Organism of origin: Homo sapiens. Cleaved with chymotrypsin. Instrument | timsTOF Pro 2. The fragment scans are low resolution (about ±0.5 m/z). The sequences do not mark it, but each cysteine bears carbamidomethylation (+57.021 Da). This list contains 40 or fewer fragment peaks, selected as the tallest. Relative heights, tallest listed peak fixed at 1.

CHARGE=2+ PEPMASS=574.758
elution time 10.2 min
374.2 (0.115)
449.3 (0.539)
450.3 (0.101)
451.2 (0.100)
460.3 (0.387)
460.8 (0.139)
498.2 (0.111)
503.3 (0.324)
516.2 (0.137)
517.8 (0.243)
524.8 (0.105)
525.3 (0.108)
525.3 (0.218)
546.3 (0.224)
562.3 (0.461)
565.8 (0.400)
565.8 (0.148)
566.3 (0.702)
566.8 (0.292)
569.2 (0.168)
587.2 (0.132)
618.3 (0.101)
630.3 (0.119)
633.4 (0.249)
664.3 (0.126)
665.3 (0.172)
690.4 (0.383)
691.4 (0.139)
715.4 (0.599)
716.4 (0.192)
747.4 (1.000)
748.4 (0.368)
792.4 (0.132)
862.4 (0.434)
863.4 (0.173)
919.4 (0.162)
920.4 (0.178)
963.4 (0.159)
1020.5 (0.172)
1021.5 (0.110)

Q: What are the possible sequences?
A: QGTDTDSSGAPL
P(correct): 98%

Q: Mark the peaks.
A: 747.4 is y8, 862.4 is y9, 565.8 is precursor-H2O^2, 748.4 is y8 M+1, 503.3 is b5, 920.4 is b10, 863.4 is y9 M+1, 1020.5 is y11, 963.4 is y10, 792.4 is b8, 374.2 is a4, 1021.5 is y11 M+1, 618.3 is b6

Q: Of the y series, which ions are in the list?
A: y8, y9, y10 and y11.

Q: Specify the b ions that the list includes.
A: b5, b6, b8 and b10.

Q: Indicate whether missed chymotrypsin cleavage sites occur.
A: It has none.

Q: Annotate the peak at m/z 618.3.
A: Assignment for m/z 618.3: b6, i.e. the first 6 residues (QGTDTD), charge 1+.